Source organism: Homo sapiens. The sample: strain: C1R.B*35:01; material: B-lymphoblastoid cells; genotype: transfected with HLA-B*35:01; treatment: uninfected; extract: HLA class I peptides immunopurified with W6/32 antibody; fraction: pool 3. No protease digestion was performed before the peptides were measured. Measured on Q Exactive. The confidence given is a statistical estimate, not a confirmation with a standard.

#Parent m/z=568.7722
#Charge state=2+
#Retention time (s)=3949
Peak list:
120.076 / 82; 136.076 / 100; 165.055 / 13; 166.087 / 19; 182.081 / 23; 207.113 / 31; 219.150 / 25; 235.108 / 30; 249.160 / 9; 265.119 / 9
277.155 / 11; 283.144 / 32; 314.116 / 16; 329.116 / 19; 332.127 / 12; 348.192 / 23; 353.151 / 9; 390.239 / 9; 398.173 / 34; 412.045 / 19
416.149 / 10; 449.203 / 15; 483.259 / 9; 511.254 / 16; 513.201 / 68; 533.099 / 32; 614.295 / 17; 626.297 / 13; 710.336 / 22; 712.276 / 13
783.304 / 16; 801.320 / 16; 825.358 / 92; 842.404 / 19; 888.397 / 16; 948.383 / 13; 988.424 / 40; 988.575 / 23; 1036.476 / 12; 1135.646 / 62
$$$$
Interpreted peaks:
ion	m/z
y1 +Y	182.08
y2 +M(+15.99)	329.12
y3 +S	416.15
y4 +P	513.20
b2 +YA	235.11
b3 +Y	398.17
b4 +L	511.25
y2-CH4SO	265.12
y4-CH4SO	449.20
a2	207.11
a4	483.26
internal-PSM(+15.99)-H2O	314.12
internal-PSM(+15.99)	332.13
internal-AYL	348.19
internal-YLL	390.24
imm Y	136.08
Match: YAYLLPSM(+15.99)Y
Estimated confidence: 99%
Modified residues: oxidation on M8; Molecular formula: C55H77N9O15S; Intensity explained: 40%; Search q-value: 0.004; Taxon: Homo sapiens; Order taken from the database: Y1-A2